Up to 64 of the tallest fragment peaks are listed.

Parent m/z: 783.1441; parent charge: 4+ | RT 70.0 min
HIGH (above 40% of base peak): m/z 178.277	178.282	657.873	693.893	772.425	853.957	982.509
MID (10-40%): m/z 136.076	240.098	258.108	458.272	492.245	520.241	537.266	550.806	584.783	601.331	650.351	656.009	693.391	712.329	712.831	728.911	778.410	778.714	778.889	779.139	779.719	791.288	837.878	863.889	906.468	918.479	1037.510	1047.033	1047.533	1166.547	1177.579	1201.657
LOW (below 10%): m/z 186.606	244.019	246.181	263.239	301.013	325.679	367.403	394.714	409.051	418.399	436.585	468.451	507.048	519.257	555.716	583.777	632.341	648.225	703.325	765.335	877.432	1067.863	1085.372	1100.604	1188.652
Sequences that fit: {"QPDPVLQQMEQEYSAAITTNDALKPVSR": "90%", "PQDPVLQQMEQEYSAAITTNDALKPVSR": "5%"}
Calculated monoisotopic mass: 3128.5448 Da
Precursor mass error: +0.8 ppm
Source protein: 3D-(3,5/4)-trihydroxycyclohexane-1,2-dione hydrolase (iolD, P42415)
Location: 125-152
Neutral mass: 3128.547 Da
Identified fragments (best match): 136.076 = Y immonium | 240.098 = int(EQ-H2O) | 258.108 = int(EQ) | 458.272 = y4 | 519.257 = b5-H2O | 520.241 = b5-NH3 | 537.266 = b5 | 550.806 = y10++ | 601.331 = y11++ | 632.341 = b6-H2O | 650.351 = b6 | 657.873 = y12++ | 693.391 = y13++ | 693.893 = y13++ M+1 | 728.911 = y14++ | 772.425 = y15++ | 778.410 = b7 | 778.889 = prec-NH3++++ | 779.139 = prec-NH3++++ M+1 | 853.957 = y16++ | 906.468 = b8 | 918.479 = y17++ | 982.509 = y18++ | 1037.510 = b9 | 1047.033 = y19++ | 1047.533 = y19++ M+1 | 1100.604 = y10 | 1166.547 = b10 | 1201.657 = y11

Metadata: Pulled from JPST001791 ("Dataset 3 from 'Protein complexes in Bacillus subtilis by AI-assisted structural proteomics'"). organism=Bacillus subtilis subsp. subtilis str. 168. In-cell crosslinking mass spectrometry with the cleavable crosslinker DSSO was used to map protein-protein interactions in Bacillus subtilis. For this dataset the soluble proteome of crosslinked cells was separated by protein size exclusion chromatography into pools, each digested, with crosslinked peptides enriched and fractionated by cation exchange and peptide size exclusion chromatography before LC-MS; results were used to validate AlphaFold-Multimer models. Conditions of this sample: strain: 168; material: cells, soluble proteome; treatment: in-cell crosslinking with DSSO; extract: crosslinked peptides enriched by cation exchange and size exclusion chromatography. The digest was prepared with trypsin. The data come from Orbitrap Fusion Lumos.